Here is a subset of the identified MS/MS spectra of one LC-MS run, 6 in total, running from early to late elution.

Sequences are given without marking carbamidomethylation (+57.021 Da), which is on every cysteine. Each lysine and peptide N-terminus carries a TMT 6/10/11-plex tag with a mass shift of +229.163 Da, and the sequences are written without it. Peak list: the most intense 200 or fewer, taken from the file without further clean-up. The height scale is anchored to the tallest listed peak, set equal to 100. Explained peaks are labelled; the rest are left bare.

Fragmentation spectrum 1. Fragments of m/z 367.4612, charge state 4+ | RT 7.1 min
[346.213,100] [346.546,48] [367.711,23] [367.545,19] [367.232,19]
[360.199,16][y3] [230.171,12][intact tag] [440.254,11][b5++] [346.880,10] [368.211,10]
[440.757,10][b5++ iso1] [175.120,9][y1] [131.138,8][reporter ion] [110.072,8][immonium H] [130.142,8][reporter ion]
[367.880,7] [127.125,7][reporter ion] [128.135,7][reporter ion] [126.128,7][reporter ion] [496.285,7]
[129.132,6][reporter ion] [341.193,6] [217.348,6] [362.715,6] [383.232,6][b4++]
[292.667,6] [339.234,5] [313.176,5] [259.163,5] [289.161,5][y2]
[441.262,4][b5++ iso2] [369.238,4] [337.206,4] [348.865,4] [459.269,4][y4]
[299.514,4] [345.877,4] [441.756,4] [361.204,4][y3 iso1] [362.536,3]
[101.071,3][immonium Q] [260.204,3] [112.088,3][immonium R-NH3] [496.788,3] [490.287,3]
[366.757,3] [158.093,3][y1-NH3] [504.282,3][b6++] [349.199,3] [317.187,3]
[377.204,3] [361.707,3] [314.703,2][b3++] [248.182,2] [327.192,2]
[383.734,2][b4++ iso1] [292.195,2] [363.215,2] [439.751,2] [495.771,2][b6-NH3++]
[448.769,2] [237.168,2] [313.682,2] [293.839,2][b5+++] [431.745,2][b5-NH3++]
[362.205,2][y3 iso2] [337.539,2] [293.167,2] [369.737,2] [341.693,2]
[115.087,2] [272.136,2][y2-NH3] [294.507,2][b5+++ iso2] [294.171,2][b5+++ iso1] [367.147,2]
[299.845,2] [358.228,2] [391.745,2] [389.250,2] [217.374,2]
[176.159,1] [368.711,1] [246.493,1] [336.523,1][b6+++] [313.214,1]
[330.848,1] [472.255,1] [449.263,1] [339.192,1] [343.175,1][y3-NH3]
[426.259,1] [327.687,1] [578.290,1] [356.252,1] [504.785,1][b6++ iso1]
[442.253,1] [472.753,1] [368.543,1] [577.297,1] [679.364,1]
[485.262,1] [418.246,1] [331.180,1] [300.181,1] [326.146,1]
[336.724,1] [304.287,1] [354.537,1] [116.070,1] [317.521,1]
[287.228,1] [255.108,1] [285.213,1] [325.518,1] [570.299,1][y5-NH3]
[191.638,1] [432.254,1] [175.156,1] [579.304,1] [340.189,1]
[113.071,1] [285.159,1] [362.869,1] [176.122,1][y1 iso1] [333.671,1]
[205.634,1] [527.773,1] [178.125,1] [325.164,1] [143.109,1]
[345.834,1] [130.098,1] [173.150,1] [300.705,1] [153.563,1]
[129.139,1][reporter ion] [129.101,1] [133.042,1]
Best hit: RIEHNQVANR as its M+1 isotope (prob. 99%)
Mods: only the fixed ones; Formula: C58[13C]4H105N22[15N]O18; Protein's organism: Rattus norvegicus; Order not fixed by the main ion series: R1-E3

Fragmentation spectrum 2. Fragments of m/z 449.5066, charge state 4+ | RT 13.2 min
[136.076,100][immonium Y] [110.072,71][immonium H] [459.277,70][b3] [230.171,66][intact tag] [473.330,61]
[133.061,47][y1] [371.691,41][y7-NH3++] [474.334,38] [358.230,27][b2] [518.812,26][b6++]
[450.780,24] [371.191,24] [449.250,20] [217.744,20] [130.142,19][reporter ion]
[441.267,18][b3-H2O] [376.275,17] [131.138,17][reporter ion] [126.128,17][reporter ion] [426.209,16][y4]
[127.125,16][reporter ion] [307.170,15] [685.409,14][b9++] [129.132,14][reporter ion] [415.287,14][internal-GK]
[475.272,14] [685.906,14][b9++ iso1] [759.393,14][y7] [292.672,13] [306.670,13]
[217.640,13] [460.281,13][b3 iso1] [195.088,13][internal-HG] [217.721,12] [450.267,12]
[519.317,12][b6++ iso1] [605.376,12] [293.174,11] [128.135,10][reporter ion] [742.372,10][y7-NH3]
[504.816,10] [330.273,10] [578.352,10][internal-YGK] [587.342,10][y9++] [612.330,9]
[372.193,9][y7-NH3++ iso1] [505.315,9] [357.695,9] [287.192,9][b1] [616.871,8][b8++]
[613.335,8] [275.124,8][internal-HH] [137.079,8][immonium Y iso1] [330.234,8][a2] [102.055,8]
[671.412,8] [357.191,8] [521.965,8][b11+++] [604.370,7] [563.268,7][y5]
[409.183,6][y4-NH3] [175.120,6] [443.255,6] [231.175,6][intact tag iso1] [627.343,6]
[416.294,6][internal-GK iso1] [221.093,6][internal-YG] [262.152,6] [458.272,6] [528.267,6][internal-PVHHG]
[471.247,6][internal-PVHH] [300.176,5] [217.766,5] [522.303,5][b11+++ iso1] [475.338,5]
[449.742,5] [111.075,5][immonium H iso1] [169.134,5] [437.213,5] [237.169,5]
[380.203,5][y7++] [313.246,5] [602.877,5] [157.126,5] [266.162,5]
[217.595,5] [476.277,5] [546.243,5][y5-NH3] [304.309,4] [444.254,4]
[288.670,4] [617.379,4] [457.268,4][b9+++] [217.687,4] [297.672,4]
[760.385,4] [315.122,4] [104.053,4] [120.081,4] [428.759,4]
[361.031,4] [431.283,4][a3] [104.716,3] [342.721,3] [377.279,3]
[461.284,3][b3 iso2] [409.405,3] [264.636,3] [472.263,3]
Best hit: GATYGKPVHHGVN (prob. 99%)
Mods: only the fixed ones; Formula: C75[13C]8H129N21[15N]2O21; Termini: one end was not made by the enzyme; Order not fixed by the main ion series: G5-K6, P7-V8, H10-G11

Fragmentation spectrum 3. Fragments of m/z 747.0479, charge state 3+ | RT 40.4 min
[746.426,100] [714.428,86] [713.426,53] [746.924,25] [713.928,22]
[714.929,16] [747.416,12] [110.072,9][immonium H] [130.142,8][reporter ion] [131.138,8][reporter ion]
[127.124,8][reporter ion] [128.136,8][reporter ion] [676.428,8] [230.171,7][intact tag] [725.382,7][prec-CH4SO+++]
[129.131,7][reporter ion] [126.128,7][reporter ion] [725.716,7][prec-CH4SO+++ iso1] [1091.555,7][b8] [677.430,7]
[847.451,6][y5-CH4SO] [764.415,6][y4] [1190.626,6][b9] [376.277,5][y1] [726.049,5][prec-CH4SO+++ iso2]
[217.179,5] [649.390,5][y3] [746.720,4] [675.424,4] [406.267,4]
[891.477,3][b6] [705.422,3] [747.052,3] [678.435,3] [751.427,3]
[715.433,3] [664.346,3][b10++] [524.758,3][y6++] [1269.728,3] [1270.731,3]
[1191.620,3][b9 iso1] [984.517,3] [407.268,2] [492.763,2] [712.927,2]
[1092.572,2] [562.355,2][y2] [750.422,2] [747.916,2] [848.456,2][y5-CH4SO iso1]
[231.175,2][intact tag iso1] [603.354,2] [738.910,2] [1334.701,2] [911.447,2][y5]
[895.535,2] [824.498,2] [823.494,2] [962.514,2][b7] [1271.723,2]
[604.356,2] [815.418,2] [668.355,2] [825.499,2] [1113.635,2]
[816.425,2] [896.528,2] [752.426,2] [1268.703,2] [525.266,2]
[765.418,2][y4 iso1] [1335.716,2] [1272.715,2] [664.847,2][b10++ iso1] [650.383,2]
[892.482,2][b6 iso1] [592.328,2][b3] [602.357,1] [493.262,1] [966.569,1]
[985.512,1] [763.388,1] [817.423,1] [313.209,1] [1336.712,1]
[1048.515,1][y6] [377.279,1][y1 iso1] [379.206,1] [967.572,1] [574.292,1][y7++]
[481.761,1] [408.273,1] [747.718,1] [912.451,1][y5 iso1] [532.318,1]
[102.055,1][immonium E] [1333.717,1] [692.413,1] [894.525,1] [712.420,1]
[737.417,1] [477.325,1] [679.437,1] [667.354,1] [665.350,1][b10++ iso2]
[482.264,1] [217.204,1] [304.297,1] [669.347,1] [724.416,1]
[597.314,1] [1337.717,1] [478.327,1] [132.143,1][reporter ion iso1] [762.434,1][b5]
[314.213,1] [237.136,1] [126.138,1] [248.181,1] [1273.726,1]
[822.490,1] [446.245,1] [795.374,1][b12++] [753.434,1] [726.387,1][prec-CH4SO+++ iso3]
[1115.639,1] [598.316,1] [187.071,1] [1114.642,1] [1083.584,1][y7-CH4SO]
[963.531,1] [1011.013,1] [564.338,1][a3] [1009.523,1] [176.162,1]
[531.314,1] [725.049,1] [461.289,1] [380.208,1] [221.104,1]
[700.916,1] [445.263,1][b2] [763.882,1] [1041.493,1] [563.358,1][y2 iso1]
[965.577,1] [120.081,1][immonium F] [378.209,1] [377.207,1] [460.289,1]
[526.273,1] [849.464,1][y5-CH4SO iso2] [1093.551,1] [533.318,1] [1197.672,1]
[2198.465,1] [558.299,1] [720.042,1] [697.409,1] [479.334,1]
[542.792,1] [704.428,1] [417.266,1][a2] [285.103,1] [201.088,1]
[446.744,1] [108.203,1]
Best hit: NTFLGEAEVHM[Oxidation]DSWK as its M+1 isotope (prob. 99%)
Mods: oxidation on M11; Formula: C94[13C]8H154N22[15N]2O30S; Protein's organism: Rattus norvegicus; Order not fixed by the main ion series: N1-T2, L4-G5

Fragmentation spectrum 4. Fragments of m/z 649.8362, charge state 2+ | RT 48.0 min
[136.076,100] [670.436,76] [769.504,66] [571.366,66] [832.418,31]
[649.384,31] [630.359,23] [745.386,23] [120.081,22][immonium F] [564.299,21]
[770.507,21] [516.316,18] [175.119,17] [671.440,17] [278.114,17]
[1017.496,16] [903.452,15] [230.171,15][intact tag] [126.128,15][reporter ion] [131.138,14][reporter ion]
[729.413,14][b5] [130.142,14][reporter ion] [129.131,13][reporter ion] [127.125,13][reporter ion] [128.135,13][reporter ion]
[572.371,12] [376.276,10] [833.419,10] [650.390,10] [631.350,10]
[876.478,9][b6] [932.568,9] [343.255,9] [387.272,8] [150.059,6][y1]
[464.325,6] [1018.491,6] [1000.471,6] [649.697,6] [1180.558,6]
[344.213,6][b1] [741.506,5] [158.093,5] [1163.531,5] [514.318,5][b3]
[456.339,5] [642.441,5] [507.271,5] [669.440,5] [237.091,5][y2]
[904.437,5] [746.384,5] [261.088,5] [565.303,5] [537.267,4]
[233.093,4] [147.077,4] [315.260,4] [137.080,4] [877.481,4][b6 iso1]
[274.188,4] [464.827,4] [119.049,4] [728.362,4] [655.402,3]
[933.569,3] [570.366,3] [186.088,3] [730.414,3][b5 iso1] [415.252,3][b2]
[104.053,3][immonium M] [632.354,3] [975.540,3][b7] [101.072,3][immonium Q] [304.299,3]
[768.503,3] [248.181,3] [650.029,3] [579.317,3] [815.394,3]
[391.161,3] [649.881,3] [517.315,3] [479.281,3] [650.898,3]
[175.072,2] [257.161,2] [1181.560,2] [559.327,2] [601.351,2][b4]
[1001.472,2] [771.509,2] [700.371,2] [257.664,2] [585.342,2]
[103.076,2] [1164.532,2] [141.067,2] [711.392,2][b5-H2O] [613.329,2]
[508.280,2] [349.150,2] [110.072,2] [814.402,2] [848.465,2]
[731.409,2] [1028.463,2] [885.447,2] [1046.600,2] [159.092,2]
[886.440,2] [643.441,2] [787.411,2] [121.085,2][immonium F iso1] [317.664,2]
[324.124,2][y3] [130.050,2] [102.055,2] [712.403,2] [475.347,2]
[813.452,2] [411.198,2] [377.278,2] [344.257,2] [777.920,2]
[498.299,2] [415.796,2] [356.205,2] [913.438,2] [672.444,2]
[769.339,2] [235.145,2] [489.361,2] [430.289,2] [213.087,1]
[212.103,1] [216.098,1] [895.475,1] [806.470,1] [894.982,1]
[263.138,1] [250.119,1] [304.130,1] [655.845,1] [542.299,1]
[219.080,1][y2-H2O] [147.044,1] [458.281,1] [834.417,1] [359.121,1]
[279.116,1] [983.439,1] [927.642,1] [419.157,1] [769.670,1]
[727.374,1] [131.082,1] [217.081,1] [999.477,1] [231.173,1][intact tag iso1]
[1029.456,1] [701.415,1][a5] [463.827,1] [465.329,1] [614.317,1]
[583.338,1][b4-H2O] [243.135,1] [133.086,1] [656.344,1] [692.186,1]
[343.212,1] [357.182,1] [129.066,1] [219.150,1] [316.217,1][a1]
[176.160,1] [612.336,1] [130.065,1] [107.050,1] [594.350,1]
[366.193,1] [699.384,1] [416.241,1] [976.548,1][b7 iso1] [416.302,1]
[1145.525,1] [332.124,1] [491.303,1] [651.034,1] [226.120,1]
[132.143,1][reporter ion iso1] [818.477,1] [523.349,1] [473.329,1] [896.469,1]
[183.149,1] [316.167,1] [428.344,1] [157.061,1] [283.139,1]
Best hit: NAVSQFVSSM (prob. 90%)
Mods: only the fixed ones; Formula: C53[13C]4H92N13[15N]O18S; Protein's organism: Rattus norvegicus; Termini: one end was not made by the enzyme; Order not fixed by the main ion series: none

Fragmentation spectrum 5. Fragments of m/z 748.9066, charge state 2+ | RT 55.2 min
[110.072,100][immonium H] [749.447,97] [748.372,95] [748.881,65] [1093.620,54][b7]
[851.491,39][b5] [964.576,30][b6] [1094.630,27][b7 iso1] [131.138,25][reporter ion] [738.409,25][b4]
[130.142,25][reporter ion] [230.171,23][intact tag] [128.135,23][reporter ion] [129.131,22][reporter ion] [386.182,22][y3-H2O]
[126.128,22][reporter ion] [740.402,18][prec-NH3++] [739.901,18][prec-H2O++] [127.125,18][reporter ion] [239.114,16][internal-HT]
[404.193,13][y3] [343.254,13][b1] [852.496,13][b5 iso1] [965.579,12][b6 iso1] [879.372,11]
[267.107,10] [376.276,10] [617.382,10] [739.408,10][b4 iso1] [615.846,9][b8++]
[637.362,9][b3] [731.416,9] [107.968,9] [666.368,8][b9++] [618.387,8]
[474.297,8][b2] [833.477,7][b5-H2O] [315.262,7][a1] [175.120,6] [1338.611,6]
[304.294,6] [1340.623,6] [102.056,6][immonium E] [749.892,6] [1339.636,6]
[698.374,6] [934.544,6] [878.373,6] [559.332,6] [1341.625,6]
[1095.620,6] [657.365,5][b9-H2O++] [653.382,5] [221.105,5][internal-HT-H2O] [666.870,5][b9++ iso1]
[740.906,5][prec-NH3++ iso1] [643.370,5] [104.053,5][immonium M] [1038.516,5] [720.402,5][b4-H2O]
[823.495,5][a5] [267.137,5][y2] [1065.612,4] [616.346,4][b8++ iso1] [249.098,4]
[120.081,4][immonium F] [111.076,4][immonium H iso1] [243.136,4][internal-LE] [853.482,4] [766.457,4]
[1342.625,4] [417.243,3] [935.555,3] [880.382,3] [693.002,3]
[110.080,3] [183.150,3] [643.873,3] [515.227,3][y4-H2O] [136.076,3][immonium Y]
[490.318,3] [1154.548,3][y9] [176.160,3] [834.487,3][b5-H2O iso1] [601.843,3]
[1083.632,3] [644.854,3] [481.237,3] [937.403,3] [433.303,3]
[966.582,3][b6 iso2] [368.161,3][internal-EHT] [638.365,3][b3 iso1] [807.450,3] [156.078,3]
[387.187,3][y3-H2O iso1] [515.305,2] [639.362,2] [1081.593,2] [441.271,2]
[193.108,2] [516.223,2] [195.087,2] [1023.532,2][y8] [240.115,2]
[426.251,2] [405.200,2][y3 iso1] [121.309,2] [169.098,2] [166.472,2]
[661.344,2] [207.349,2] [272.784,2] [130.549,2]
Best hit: IMYTILEHTF (prob. 99%)
Mods: only the fixed ones; Formula: C68[13C]4H110N13[15N]O18S; Protein's organism: Rattus norvegicus; Termini: one end was not made by the enzyme; Order not fixed by the main ion series: none

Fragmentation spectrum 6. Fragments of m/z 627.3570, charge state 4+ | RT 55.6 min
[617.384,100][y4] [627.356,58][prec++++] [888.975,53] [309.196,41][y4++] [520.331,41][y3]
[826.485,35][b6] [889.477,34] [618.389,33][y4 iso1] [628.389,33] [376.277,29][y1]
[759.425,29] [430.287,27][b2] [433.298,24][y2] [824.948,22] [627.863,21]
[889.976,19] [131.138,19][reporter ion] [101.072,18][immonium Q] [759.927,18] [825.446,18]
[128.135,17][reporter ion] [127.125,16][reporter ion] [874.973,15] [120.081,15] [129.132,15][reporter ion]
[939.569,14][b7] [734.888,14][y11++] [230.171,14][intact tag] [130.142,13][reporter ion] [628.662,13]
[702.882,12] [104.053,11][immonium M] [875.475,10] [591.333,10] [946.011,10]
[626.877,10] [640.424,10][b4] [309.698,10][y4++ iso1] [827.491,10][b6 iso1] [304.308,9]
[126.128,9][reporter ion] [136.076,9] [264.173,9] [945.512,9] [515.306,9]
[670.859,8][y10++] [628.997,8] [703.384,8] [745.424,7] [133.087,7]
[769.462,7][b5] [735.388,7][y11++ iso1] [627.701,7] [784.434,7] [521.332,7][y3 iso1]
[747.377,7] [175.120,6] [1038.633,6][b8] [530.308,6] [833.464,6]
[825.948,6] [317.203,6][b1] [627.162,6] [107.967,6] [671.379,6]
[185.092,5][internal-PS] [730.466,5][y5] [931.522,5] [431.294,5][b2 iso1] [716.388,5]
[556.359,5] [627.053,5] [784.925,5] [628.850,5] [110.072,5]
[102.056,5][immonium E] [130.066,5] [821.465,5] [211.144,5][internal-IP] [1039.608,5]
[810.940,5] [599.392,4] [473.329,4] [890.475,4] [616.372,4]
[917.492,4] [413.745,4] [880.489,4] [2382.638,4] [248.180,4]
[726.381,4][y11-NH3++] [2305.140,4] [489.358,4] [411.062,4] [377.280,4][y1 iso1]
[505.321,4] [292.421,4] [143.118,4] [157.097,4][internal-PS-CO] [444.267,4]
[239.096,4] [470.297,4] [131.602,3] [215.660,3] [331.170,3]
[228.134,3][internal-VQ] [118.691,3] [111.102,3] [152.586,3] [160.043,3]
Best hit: SIPLEGLVQSELMQLPSGK, carrying a sodium ion in place of a proton (+21.982 Da) at an undetermined site (prob. 90%)

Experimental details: Sample species: Rattus norvegicus. The sample: material: adenohypophysis; multiplexed conditions: negative control and GnRH (gonadorelin) treated. The enzyme used for digestion was trypsin. Which instrument and fragmentation? Q Exactive HF and HCD.